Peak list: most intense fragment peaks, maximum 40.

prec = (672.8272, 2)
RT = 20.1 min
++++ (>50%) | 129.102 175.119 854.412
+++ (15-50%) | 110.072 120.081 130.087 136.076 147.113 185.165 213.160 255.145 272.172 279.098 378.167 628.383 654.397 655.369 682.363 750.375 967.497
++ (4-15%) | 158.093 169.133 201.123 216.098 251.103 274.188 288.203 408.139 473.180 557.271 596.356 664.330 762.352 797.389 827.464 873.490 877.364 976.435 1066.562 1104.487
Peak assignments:
175.119 y1 +R
288.203 y2 +L
682.363 y5 +QEH
797.389 y6 +D
854.412 y7 +G
967.497 y8 +I
1066.562 y9 +V
279.098 b2 +YD
378.167 b3 +V
158.093 y1-NH3
251.103 a2
185.165 internal VI-CO
213.160 internal VI
110.072 imm(H)
136.076 imm(Y)
Possible peptides:
* YDVIGDQEHLR: 0.99
PTMs: none
Theoretical neutral mass: 1343.6470 Da
Precursor error: -5.3 ppm
Bond coverage: 7 of 10
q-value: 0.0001
Protein: Rap1 GTPase-activating protein 1 (RAP1GAP, P47736)

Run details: Sample source (organism): Homo sapiens. Sample details: extract: 3-10 kDa ultrafiltration fraction. Cleavage enzyme: trypsin. Data were collected with HCD fragmentation on Orbitrap Fusion Lumos.